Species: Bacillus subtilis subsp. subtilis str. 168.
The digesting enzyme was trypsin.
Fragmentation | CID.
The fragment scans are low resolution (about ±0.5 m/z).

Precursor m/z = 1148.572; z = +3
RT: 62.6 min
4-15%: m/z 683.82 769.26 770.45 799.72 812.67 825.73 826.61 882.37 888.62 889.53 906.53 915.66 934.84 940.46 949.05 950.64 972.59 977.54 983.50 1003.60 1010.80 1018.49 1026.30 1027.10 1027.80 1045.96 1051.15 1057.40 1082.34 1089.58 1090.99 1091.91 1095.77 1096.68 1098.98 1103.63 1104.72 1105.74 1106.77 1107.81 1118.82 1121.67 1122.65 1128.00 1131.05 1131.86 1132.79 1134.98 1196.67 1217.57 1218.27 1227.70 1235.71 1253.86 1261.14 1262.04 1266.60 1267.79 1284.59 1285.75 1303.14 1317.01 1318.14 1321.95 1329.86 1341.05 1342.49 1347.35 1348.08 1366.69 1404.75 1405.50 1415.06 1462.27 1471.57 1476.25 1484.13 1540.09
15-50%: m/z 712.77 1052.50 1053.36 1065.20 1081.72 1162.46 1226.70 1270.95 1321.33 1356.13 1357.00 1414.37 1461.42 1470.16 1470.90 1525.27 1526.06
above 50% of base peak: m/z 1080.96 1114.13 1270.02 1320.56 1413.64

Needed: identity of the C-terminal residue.
Lysine (K).

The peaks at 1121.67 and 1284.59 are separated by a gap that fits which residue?
gap=162.92; residue=tyrosine (Y); residue mass=163.06

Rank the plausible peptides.
YDNLLDATSQYGPQDLLLGRDGLISTGYWAK
Est. probability: 99%

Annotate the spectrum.
y14++ or y21-H2O+++ 769.26
b8 906.53
y18++ 1003.60
y19++ 1052.50
y20++ 1080.96
y10 1095.77
b10 1121.67
b10 iso1 1122.65
y21++ 1162.46
b11-H2O 1266.60
y23++ 1270.02
b11 1284.59
y24++ 1320.56
y25++ 1356.13
y12 1366.69
y26++ 1413.64
y27++ 1470.16

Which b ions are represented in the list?
b8, b10 and b11.